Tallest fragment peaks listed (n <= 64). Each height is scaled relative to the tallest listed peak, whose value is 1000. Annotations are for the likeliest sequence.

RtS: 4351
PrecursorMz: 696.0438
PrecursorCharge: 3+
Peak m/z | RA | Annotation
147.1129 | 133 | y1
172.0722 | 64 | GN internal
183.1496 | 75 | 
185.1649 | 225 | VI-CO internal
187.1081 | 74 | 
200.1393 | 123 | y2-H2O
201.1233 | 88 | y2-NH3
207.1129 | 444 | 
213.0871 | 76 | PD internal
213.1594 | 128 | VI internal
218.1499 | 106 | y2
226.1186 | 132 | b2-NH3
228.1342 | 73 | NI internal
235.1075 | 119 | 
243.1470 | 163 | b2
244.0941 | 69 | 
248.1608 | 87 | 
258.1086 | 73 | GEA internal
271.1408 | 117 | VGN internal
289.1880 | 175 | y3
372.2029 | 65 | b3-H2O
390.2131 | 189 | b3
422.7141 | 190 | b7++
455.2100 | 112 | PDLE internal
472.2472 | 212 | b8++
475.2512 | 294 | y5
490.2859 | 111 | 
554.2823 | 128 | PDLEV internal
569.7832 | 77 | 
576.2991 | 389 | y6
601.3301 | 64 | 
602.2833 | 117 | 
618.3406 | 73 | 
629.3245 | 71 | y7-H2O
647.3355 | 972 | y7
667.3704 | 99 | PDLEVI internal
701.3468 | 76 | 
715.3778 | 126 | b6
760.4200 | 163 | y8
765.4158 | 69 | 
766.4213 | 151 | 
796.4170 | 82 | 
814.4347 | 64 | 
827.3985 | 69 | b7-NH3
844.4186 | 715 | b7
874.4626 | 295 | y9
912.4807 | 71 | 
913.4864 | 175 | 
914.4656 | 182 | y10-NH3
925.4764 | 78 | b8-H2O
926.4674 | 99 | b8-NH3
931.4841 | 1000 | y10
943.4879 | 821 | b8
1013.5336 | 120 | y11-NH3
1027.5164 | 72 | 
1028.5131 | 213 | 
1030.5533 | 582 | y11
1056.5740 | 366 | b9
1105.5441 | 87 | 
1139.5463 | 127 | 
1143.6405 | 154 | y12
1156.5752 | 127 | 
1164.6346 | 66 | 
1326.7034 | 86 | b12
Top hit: NKFPDLEVIVGNIATGEAAK, very high, 99%
Mods: none
Intensity explained: 77%
Order taken from the database: N1-K2, P4-L6, G16-E17
Further peaks fit a co-eluting peptide: SFQDFFQLETK, charge 2, m/z 695.34; its peaks: b2 235.1075, y2 248.1608, y4 490.2859, y6 765.4158, y7 912.4807, y8 1027.5164

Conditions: organism=Maribacter sp. MAR_2009_72. Experimental condition: strain: MAR_2009_72 (DSM 29384); material: cells; medium: HaHa_100V with 0.3 g/L casamino acids; treatment: galactose; dose: 2 g/L; time: harvest at OD600 0.25. Digest: trypsin. Fragmentation was carried out by HCD, with Q Exactive HF as the instrument.